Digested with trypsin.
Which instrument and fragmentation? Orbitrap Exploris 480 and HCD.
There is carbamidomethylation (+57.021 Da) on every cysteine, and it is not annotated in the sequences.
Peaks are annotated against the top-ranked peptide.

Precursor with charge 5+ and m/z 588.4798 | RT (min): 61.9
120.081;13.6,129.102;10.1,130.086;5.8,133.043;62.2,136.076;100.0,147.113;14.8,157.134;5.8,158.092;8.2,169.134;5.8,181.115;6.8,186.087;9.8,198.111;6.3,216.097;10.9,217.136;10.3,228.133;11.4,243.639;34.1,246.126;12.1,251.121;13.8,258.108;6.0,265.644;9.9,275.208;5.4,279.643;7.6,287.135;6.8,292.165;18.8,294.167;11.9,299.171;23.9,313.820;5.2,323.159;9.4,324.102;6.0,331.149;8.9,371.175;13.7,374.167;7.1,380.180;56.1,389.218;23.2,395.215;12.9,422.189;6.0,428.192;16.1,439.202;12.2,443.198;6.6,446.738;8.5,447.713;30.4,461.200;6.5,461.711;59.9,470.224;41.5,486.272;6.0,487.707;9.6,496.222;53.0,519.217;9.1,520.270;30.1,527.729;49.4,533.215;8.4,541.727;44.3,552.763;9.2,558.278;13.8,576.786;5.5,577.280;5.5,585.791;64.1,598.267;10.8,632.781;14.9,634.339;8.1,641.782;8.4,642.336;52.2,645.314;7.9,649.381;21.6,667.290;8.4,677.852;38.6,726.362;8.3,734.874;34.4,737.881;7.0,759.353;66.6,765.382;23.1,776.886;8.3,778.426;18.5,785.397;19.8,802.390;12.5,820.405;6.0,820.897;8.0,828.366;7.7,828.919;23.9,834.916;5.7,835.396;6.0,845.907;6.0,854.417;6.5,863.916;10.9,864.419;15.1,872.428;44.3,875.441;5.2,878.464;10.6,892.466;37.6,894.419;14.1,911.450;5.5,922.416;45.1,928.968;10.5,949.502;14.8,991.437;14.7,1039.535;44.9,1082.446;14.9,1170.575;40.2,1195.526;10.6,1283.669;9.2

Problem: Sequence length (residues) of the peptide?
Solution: Length: 24 residues.

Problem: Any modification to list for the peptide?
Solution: No, there is none to report.

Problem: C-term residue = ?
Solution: K = lysine.

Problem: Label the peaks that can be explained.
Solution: y_1 (147.113), y_2 (275.208), y_5 (649.381), y_6 (778.426), y_7 (892.466), y_7++ (446.738), y_8 (1039.535), y_8++ (520.270), y_9 (1170.575), y_9++ (585.791), y_10 (1283.669), y_10++ (642.336), y_11++ (677.852), y_12++ (734.874), y_13++ (785.397), y_14++ (828.919), y_15++ (872.428), y_16++ (928.968), b_2 (294.167), b_3 (395.215), b_3++ (198.111), b_4 (558.278), b_4++ (279.643), b_5 (645.314), b_5++ (323.159), b_6 (759.353), b_6++ (380.180), b_7 (922.416), b_7++ (461.711), b_8 (1082.446), b_8++ (541.727), b_9 (1195.526), b_9++ (598.267), b_10++ (641.782), b_10+++ (428.192), b_14++ (828.366), y_1-H2O (129.102), y_1-NH3 (130.086), y_7-NH3 (875.441), y_9-H2O++ (576.786), y_9-NH3++ (577.280), y_12-NH3++ (726.362), y_13-NH3++ (776.886), y_14-NH3++ (820.405), y_15-NH3++ (863.916), b_6-H2O++ (371.175), b_8-NH3++ (533.215), b_10-H2O++ (632.781), a_7 (894.419), int. NA-CO (158.092), int. NA (186.087), int. TN (216.097), int. TNA (287.135), int. NAL (299.171), int. YC (324.102), int. STNA (374.167), imm(F) (120.081), imm(C(cam)) (133.043), imm(Y) (136.076), y_15-NH3++ isotope (864.419)

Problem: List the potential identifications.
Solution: RHTYSNYCISSTNALMFNESMRKK (firm)